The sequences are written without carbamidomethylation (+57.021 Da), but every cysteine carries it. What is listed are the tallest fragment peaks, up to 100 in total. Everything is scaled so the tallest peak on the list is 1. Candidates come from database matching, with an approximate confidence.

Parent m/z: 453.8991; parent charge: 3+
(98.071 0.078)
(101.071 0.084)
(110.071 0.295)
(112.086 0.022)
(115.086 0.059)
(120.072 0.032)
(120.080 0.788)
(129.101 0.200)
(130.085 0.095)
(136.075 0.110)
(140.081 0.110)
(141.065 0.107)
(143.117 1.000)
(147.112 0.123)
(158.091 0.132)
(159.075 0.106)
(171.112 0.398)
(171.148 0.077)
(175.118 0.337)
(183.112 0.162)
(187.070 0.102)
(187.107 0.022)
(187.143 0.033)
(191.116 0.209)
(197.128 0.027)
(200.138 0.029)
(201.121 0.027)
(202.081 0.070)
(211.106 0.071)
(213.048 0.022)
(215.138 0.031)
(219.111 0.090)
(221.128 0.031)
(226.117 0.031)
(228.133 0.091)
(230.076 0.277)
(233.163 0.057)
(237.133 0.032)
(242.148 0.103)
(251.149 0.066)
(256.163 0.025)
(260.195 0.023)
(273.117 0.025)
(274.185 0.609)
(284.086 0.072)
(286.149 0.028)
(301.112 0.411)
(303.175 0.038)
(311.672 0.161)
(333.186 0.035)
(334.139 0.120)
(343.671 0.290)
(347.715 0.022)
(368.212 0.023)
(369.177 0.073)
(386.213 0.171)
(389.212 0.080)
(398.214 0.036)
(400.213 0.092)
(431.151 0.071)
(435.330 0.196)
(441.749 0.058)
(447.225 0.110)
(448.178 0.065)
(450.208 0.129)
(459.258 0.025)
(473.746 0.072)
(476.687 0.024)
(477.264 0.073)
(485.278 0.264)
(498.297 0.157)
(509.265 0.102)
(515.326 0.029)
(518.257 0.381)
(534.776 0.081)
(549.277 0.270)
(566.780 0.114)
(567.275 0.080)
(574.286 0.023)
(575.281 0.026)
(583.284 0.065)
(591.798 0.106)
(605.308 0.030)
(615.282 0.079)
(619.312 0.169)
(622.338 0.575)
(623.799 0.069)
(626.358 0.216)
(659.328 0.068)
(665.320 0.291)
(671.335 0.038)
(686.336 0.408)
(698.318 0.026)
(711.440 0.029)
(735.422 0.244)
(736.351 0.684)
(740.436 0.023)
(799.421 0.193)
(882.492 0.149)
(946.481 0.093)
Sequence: INDAFLHVM(ox)QR
Posterior probability: 99%
PTMs: oxidation on M9; Formula: C59H94N18O17S; Calculated mass: 1358.6765 Da; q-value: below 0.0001; Protein: Quinone oxidoreductase-like protein 2 (Cryzl2, Q3UNZ8); Location: 329-339; Organism: Mus musculus; Measured neutral mass: 1358.675 Da
Peak labels: y_1 (175.118), y_2 (303.175), y_3 (450.208), y_4 (549.277), y_5 (686.336), y_5^2 (343.671), y_6 (799.421), y_6^2 (400.213), y_7 (946.481), y_7^2 (473.746), y_8^2 (509.265), y_9^2 (566.780), y_10^2 (623.799), b_2 (228.133), y_1-NH3 (158.091), y_2-NH3 (286.149), y_3-CH4SO (386.213), y_4-CH4SO (485.278), y_5-CH4SO (622.338), y_5-CH4SO^2 (311.672), y_6-CH4SO (735.422), y_6-CH4SO^2 (368.212), y_7-CH4SO (882.492), y_7-CH4SO^2 (441.749), y_8-CH4SO^2 (477.264), y_9-CH4SO^2 (534.776), y_10-CH4SO^2 (591.798), y_10-NH3^2 (615.282), b_2-NH3 (211.106), b_8-NH3^2 (447.225), a_2 (200.138), internal NDA (301.112), internal DAF (334.139), internal FLH (398.214), internal NDAF (448.178), immonium Q (101.071), immonium H (110.071), immonium R-NH3 (112.086), immonium F (120.080)
Further peaks fit a co-eluting peptide: GIAFEDVR (2+), giving b_2 (171.112), b_3 (242.148), y_2 (274.185), y_3 (389.212), b_5 (518.257), y_5 (665.320)

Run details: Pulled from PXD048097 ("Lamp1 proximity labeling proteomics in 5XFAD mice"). The origin of the sample is Mus musculus. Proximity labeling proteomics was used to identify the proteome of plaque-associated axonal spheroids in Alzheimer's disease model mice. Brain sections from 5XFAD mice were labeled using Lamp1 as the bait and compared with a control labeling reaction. The digesting enzyme was trypsin. Fragmentation by HCD; spectra measured on Q Exactive.